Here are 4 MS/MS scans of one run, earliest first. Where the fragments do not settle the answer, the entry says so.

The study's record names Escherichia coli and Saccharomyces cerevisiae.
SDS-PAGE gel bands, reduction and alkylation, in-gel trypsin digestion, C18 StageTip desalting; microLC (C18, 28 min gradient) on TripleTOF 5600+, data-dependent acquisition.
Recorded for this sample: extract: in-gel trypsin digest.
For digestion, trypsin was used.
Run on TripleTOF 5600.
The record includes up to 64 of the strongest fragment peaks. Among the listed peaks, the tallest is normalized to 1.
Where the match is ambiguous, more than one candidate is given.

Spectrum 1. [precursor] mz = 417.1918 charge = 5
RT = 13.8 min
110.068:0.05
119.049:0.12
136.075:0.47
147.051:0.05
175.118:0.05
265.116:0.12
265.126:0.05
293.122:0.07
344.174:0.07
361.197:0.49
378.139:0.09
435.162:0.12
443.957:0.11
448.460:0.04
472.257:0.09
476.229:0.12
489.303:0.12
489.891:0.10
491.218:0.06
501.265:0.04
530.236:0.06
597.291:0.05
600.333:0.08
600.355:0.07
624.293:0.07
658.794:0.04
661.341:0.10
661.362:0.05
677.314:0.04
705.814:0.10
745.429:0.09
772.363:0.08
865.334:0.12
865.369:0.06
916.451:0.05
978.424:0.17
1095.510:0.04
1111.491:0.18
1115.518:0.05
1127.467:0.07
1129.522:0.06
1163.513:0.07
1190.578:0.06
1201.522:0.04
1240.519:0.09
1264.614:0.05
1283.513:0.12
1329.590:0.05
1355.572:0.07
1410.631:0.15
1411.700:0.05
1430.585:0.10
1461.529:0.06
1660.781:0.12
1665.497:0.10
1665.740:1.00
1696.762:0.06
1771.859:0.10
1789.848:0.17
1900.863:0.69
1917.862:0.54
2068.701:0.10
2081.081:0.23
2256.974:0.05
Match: YEEHLYERD(cam)EGDKWR 25%; else YEEHLYE(cam)RDEGDKWR 15%; else YEEHLYERDE(cam)GDKWR 15%; else YEEHLYERDEGD(cam)KWR 10%
Same sequence; the site is what is uncertain.
Peak annotations (best match): 1900.863 is y14-H2O | 361.197 is y2 | 136.075 is immonium Y | 1789.848 is y13 | 1410.631 is y10 | 1660.781 is y12 | 265.116 is a2 | 489.303 is y3 | 705.814 is y10^2 | 661.341 is y5 | 772.363 is y6-H2O | 344.174 is y2-NH3 | 624.293 is y9^2 | 597.291 is y13^3 | 175.118 is y1

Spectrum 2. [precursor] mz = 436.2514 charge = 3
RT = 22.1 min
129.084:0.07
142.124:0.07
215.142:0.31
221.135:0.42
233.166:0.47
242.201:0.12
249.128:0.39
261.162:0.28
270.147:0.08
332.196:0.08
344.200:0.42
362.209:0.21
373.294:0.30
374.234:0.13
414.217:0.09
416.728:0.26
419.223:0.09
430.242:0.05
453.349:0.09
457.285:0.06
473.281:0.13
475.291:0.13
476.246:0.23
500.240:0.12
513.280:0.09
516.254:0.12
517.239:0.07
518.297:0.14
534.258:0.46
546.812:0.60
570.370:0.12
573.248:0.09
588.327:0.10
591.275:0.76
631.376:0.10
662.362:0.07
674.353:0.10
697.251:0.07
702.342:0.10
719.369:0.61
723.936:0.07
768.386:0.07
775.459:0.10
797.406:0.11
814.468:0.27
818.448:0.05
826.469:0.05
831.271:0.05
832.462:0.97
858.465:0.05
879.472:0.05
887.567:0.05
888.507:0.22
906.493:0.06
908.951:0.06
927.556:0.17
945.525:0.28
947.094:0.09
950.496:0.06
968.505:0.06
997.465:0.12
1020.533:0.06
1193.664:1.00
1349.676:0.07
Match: no reliable match

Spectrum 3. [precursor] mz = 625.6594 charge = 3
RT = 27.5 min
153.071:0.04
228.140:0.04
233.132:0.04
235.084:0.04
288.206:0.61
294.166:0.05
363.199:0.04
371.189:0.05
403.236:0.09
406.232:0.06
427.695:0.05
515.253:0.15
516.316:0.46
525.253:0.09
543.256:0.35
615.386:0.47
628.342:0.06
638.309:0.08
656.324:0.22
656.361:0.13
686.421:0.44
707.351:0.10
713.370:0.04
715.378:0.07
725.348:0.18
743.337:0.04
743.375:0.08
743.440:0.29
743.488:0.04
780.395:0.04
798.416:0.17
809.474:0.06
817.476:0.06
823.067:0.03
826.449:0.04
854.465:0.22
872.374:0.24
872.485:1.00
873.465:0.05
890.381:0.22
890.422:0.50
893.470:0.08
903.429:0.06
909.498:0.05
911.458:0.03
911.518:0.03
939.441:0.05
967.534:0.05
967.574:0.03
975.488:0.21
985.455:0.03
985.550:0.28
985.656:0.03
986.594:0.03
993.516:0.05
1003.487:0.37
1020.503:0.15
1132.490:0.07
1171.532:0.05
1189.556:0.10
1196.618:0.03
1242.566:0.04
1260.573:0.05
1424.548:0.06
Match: ERAE(cam)ISM(ox)LEGAVLDIR 50%; else E(cam)RAEISM(ox)LEGAVLDIR 15%; else (cam)-ERAEISM(ox)LEGAVLDIR 5%
Same sequence; the site is what is uncertain.
Peak annotations (best match): 872.485 is y8 | 288.206 is y2 | 615.386 is y5 | 516.316 is y4 | 686.421 is y6 | 1003.487 is b8 | 543.256 is b4 | 743.440 is y7 | 985.550 is y9 | 854.465 is y8-H2O | 656.324 is b5 | 725.348 is b6-H2O | 1189.556 is b10 | 403.236 is y3 | 743.375 is b6 | 715.378 is a6 | 628.342 is a5 | 1260.573 is b11 | 1171.532 is b10-H2O | 873.465 is y15^2 | 1242.566 is b11-H2O | 967.574 is y9-H2O

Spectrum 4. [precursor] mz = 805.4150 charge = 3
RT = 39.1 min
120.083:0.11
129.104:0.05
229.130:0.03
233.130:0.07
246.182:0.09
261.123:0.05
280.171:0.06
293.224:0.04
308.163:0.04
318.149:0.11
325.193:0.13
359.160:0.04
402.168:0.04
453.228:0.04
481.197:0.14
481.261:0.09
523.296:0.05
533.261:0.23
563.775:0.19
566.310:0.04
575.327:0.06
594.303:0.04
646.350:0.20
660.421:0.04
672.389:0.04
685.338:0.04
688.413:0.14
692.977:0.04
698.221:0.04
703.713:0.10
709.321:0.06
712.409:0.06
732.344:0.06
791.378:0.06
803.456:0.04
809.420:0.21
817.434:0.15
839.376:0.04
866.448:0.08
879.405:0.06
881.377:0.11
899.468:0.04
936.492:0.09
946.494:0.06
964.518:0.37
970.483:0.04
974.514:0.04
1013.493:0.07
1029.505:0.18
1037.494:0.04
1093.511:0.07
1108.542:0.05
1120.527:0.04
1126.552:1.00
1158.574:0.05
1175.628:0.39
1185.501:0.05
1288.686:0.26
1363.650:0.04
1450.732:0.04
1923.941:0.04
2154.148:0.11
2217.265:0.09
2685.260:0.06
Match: unknown